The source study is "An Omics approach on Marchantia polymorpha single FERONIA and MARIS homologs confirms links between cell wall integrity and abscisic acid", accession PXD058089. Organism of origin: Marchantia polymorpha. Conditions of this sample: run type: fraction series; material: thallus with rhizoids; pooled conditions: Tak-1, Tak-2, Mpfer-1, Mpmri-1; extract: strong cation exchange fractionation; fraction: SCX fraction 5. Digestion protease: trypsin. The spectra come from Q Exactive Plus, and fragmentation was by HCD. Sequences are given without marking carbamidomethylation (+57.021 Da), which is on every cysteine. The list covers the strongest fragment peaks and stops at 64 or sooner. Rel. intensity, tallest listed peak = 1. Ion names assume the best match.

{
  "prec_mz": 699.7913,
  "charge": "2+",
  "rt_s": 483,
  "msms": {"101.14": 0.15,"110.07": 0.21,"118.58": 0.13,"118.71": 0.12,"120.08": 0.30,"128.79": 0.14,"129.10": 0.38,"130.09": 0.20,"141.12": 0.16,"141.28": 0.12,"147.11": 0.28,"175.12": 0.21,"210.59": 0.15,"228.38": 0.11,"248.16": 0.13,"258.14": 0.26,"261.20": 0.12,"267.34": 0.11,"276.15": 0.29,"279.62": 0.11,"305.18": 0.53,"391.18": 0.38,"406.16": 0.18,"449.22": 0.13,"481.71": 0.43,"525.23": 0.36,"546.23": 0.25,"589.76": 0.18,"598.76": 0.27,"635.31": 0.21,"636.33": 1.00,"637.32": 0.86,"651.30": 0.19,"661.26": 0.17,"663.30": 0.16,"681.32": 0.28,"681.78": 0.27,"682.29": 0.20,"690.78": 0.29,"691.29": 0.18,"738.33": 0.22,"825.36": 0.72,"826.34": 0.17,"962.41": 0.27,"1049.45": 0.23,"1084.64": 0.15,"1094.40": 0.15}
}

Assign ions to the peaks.
110.07 immonium H | 120.08 immonium F | 129.10 y1-H2O | 130.09 y1-NH3 | 147.11 y1 | 248.16 y2 | 305.18 y3 | 481.71 y10(2+) | 525.23 y11(2+) | 589.76 y12-H2O(2+) | 598.76 y12(2+) | 661.26 b6 | 690.78 precursor-H2O(2+) | 738.33 y8 | 825.36 y9 | 962.41 y10 | 1049.45 y11 | 1094.40 b11

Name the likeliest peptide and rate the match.
1. SDFSHSSSSGN[Deamidated]GTK: 0.98

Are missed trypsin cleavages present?
Count: 0.